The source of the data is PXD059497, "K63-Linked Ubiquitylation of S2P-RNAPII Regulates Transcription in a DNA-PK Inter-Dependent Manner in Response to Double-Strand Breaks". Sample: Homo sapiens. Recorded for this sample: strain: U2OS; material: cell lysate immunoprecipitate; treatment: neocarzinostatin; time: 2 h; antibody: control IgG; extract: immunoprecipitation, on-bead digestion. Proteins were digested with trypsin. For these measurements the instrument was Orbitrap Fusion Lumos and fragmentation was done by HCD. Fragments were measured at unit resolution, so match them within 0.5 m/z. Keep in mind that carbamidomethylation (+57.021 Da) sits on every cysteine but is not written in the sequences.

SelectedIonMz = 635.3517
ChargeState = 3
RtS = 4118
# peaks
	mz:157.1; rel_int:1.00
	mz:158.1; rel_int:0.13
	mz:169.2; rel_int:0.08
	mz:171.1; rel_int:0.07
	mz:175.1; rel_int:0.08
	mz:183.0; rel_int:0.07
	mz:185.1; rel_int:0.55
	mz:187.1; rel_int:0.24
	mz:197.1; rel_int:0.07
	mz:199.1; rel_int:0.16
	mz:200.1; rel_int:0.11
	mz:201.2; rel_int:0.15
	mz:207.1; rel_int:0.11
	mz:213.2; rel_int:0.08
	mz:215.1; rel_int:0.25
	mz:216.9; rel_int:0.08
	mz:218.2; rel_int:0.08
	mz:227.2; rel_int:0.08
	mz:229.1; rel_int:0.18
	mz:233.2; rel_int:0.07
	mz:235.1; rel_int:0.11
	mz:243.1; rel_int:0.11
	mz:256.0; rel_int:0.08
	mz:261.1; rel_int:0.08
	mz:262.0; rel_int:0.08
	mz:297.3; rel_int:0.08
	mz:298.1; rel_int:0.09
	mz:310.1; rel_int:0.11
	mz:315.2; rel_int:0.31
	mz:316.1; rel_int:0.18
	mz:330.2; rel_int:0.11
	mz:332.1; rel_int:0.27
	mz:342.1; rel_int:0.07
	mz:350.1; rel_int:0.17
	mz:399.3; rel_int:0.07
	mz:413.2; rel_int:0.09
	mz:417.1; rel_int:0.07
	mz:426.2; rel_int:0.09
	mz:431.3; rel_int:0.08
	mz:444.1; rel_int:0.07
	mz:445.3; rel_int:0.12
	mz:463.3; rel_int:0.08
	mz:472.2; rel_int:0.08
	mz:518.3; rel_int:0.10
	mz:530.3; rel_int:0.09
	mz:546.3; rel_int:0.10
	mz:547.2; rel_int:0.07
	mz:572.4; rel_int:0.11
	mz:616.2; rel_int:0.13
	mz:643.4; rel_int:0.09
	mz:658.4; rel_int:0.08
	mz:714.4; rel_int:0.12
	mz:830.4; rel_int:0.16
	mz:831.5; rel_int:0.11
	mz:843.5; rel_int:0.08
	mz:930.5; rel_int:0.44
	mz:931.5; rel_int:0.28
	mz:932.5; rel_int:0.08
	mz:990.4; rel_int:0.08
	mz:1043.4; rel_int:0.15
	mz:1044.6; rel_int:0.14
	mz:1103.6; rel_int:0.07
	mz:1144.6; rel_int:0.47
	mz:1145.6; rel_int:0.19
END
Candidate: ALLDSFITISEAAKEPAK
Estimated confidence: 99%
PTMs: none | Source protein: Protein CUSTOS (CUSTOS, Q96C57) | Position in protein: 92-109 | Species: Homo sapiens
Ions assigned:
218.2: y2
315.2: y3
444.1: y4
572.4: y5
643.4: y6
714.4: y7
930.5: y9
1144.6: y11
185.1: b2
413.2: b4
431.3: b8 2+
297.3: y3-H2O
426.2: y4-H2O
157.1: a2
472.2: a5
298.1: b3 or y3-NH3
931.5: y9 M+1
1145.6: y11 M+1